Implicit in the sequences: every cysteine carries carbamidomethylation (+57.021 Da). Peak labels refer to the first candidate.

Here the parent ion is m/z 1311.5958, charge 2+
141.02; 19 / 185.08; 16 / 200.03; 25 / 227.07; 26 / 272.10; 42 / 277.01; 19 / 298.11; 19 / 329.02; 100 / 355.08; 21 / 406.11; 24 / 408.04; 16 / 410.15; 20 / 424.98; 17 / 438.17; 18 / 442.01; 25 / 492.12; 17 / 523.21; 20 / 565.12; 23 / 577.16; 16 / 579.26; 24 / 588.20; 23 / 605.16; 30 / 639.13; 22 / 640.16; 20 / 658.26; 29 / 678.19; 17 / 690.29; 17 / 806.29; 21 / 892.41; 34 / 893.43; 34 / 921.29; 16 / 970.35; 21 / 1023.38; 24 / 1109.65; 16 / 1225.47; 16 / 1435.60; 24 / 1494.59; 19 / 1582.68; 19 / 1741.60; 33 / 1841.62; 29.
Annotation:
y6 658.26
y8 +YA 892.41
y9 +M 1023.38
y11 +MA 1225.47
b2 +AQ 200.03
b3 +E 329.02
b4 +I 442.01
b5 +Y 605.16
b4-NH3 424.98
b5-NH3 588.20
a5 577.16
a6 690.29
Possible peptides: {"AQEIYIVCSGEM[+15.9949]MAMYAANNIAR": "75%", "AQEIYIVCSGEMM[+15.9949]AMYAANNIAR": "10%"}
The fragments leave the site open.
Protein match: Nitrogenase iron protein (nifH, O34106)
Protein's organism: Trichodesmium erythraeum
Neutral mass: 2621.177 Da

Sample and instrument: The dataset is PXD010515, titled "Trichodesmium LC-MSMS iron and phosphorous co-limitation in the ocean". Source species: Trichodesmium erythraeum IMS101. The sample: strain: IMS101. Protein digestion was performed with trypsin. Source instrument: Orbitrap Fusion. Fragment tolerance: 0.5 m/z.